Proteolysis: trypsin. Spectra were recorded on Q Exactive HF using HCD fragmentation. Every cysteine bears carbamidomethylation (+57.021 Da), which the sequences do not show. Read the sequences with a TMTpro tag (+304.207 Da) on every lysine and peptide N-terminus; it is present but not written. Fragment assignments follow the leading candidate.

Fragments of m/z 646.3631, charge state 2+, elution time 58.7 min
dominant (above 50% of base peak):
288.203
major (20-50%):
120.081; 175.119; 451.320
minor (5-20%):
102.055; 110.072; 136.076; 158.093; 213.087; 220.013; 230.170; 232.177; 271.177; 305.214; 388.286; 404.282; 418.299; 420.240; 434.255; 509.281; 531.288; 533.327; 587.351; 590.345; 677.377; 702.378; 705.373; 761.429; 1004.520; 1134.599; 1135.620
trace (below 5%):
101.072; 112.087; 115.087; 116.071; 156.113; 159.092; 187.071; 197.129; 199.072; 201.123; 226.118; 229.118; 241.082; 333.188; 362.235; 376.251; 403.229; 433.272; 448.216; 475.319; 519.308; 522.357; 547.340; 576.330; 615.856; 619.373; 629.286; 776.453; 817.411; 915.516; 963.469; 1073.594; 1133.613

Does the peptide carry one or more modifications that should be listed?
None.

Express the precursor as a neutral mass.
1290.712 Da [(m/z − 1.00728) × 2].

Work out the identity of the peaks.
175.119 is y1 | 288.203 is y2 | 403.229 is y3 | 587.351 is y5 | 702.378 is y6 | 817.411 is y7 | 362.235 is b1 | 475.319 is b2 | 590.345 is b3 | 705.373 is b4 | 1004.520 is b7 | 158.093 is y1-NH3 | 271.177 is y2-NH3 | 677.377 is a4 | 187.071 is int(AD) | 201.123 is int(LD-CO) | 229.118 is int(LD) | 112.087 is immonium R-NH3 | 305.214 is tag ion

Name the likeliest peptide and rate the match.
GLDDIADIR
Posterior probability: 99%

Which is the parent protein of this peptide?
Lipoxygenase 2, chloroplastic (LOX2, P38418), residues 94 to 102 (not unique: other genes encoding it, 4).